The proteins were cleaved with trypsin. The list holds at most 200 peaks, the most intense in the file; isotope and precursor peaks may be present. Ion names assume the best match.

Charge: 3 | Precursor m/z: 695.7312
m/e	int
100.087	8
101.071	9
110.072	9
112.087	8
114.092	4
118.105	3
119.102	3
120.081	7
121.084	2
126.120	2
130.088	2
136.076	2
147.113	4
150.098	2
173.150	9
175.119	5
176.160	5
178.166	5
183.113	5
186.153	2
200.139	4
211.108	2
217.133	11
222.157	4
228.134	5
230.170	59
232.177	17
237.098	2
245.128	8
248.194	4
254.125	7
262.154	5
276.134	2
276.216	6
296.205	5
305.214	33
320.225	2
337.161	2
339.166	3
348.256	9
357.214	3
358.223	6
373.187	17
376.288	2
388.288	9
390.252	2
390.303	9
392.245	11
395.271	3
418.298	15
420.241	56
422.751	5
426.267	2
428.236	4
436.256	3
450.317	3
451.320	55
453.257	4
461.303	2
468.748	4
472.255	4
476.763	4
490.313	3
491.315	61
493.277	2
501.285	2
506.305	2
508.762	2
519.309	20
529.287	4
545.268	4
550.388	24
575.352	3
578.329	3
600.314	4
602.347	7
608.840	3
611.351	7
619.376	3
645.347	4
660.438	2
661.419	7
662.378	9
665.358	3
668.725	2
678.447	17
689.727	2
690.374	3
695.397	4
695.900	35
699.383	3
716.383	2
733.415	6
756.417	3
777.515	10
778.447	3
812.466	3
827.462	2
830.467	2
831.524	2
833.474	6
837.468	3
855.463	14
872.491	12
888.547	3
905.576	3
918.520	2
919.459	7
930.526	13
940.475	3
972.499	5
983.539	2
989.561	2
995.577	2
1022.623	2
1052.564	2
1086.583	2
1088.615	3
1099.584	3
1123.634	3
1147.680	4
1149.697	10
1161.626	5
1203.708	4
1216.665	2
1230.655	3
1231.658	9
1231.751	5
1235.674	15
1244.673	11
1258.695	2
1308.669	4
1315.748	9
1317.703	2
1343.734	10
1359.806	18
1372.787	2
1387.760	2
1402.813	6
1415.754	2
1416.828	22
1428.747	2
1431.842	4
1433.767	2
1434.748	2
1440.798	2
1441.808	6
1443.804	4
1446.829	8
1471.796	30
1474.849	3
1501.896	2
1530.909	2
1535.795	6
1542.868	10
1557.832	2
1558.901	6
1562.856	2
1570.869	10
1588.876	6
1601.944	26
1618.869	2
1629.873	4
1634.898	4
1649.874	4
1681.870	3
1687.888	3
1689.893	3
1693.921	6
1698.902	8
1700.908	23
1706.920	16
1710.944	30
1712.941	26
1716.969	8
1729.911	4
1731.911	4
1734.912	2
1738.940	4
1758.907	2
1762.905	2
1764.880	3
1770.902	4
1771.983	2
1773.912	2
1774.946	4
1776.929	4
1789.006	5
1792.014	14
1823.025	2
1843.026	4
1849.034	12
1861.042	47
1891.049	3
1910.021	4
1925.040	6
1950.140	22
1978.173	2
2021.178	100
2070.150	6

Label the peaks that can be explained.
101.071 -> imm. Q, 112.087 -> imm. R-NH3, 120.081 -> imm. F, 121.084 -> imm. F 13C, 126.120 -> reporter ion, 305.214 -> intact tag, 373.187 -> internal PFQ, 392.245 -> a1+, 420.241 -> b1+, 451.320 -> y1+, 468.748 -> b5++, 472.255 -> internal PFQV, 491.315 -> a2+, 508.762 -> b6-NH3++, 519.309 -> b2+, 529.287 -> internal RPFQ, 550.388 -> y2+, 575.352 -> y7++, 600.314 -> internal PFQVQ, 602.347 -> b3-CH4SO+, 660.438 -> y3-H2O+, 661.419 -> y3-NH3+, 678.447 -> y3+, 689.727 -> prec-H2O+++, 699.383 -> internal PFQVQV, 777.515 -> y4+, 833.474 -> y11++, 872.491 -> b5-CH4SO+, 888.547 -> y5-NH3+, 905.576 -> y5+, 919.459 -> b5-NH3+, 1149.697 -> y7+, 1244.673 -> b8-CH4SO+, 1308.669 -> b8+, 1343.734 -> b9-CH4SO+, 1402.813 -> y9-NH3+, 1471.796 -> b10-CH4SO+, 1535.795 -> b10+, 1570.869 -> b11-CH4SO+, 1601.944 -> y11-CH4SO+

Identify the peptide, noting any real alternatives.
(tmtpro)-DVM(ox)NRPFQVQVK(tmtpro)
Match probability: 0.99

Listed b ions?
b1, b2, b5, b8 and b10.

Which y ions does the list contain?
y1, y2, y3, y4, y5, y7 and y11.

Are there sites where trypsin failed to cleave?
None.

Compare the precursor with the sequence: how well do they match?
Computed m/z 695.7305, giving +1.0 ppm error.